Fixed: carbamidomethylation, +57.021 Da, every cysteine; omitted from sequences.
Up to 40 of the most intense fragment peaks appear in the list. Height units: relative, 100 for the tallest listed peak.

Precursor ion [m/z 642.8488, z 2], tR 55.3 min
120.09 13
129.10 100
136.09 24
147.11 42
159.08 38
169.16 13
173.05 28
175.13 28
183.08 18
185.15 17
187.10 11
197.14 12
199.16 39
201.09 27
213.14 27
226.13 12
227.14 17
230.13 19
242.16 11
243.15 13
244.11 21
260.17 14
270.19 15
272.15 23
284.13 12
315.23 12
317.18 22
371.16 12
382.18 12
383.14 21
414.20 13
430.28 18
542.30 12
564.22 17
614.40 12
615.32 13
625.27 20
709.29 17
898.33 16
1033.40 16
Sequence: [Carbamyl]-EVENRPAVSLK
Estimated confidence: fairly high
Next best: none close
Monoisotopic mass: 1283.6834 Da
Matched intensity: 35%
Bonds covered: 5 of 10
Protein: Uncharacterized protein YjbR (yjbR, P0AF51)
Residues: 41-51
Protein's organism: Escherichia coli
Observed mass: 1283.683 Da
Order taken from the database: E3-R5, P6-S9
Fragment annotation:
- y1-H2O, 129.10
- y1, 147.11
- b1, 173.05
- y2-H2O, 242.16
- y2-NH3, 243.15
- a2, 244.11
- y2, 260.17
- b2, 272.15
- b3-H2O, 383.14
- y6, 614.40

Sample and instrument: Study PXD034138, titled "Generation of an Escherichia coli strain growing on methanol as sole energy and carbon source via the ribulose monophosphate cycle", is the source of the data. This one is from Escherichia coli. The sample: material: cells. Cleavage enzyme: trypsin. The measurements were made on Orbitrap Fusion Lumos. Expect fragment mass errors of up to 0.5 m/z.